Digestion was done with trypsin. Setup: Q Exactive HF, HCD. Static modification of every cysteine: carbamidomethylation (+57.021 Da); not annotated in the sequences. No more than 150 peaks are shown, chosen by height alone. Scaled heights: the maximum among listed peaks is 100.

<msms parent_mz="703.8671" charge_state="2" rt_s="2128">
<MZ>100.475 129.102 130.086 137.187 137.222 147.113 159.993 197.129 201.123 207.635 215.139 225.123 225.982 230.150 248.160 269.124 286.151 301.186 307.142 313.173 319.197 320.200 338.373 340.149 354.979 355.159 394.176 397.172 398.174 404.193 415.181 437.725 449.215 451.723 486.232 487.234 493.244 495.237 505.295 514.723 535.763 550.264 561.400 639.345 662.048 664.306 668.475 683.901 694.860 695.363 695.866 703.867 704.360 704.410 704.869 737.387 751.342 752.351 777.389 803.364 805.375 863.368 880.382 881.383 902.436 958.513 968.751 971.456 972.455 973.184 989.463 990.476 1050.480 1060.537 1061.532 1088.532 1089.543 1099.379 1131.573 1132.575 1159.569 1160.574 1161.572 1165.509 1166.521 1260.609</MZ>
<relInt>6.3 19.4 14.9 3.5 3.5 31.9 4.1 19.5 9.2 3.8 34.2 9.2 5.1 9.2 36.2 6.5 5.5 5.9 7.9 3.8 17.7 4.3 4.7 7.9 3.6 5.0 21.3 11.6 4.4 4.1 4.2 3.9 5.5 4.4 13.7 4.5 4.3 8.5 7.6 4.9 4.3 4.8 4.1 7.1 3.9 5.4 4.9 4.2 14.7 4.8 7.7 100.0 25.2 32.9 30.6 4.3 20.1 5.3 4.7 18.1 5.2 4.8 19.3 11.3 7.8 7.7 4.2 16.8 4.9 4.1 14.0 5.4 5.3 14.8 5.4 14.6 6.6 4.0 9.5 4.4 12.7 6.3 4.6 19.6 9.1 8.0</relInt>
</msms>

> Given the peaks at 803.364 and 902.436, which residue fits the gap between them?
gap=99.072; residue=valine (V); residue mass=99.068

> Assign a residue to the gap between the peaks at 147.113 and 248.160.
The match is threonine (T): gap 101.047, residue mass 101.048.

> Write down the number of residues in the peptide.
It has 13 residues.

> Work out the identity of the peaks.
y1 = 147.113, y2 = 248.160, y3 = 319.197, y5 = 505.295, y10 = 958.513, y12++ = 639.345, b2 = 286.151, b3 = 449.215, b7 = 803.364, b8 = 902.436, b8++ = 451.723, b9 = 989.463, b9++ = 495.237, b10 = 1088.532, b11 = 1159.569, b12 = 1260.609, y1-H2O = 129.102, y1-NH3 = 130.086, y2-H2O = 230.150, y3-H2O = 301.186, b2-NH3 = 269.124, b9-H2O = 971.456, b9-H2O++ = 486.232, b10-H2O++ = 535.763, a10 = 1060.537, a11 = 1131.573, prec-H2O++ = 694.860, prec++ = 703.867, internal PGAE = 355.159, y3 isotope = 320.200, prec-H2O++ isotope = 695.363, prec-H2O++ 2nd isotope = 695.866, b9-H2O isotope = 972.455, a10 isotope = 1061.532, b10 isotope = 1089.543, a11 isotope = 1132.575, b11 isotope = 1160.574, b11 2nd isotope = 1161.572

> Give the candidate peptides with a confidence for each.
ERYPGAEVSVATK
Conf.: 99%
Likely interfering peptide: EIDGLESNGVSCK/2 at m/z 704.33, with y2 = 307.142, y3 = 394.176, b4 = 415.181, y4 = 493.244, y5 = 550.264, y6 = 664.306, y7 = 751.342, y8 = 880.382, y10 = 1050.480, y11 = 1165.509